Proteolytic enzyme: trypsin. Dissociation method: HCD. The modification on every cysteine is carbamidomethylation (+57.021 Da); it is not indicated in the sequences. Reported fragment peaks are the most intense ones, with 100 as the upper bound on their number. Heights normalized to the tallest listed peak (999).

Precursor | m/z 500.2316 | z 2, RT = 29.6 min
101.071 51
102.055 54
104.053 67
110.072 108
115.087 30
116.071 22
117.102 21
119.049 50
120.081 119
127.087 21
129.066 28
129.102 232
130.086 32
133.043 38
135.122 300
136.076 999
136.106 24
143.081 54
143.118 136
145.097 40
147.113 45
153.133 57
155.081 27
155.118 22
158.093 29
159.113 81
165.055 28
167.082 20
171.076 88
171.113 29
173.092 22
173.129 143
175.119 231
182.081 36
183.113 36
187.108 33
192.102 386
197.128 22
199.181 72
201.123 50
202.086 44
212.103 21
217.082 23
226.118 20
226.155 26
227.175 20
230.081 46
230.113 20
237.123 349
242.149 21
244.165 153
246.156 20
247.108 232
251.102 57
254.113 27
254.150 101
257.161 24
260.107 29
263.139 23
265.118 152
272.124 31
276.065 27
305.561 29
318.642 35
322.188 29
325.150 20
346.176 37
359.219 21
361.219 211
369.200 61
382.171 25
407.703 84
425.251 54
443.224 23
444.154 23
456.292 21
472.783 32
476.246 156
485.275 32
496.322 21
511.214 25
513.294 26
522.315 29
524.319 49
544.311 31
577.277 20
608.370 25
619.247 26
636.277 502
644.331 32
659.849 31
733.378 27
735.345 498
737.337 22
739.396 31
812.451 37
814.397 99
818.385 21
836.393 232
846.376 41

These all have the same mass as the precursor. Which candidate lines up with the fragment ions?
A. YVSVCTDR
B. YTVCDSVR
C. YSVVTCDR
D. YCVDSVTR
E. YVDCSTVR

YTVCDSVR, choice B. Ion matches (b and y): 4 for A, 8 for B, 3 for C, 2 for D and 4 for E.

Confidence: almost certain, 99%
Fragment ions:
175.119  y1
361.219  y3
476.246  y4
636.277  y5
318.642  y5++
735.345  y6
836.393  y7
265.118  b2
158.093  y1-NH3
257.161  y2-NH3
230.113  y4-NH3++
619.247  y5-NH3
818.385  y7-H2O
247.108  b2-H2O
346.176  b3-H2O
237.123  a2
159.113  int. SV-CO
173.129  int. TV-CO
183.113  int. TV-H2O
187.108  int. SV
201.123  int. TV
260.107  int. VC
276.065  int. CD
133.043  C(cam) immonium
136.076  Y immonium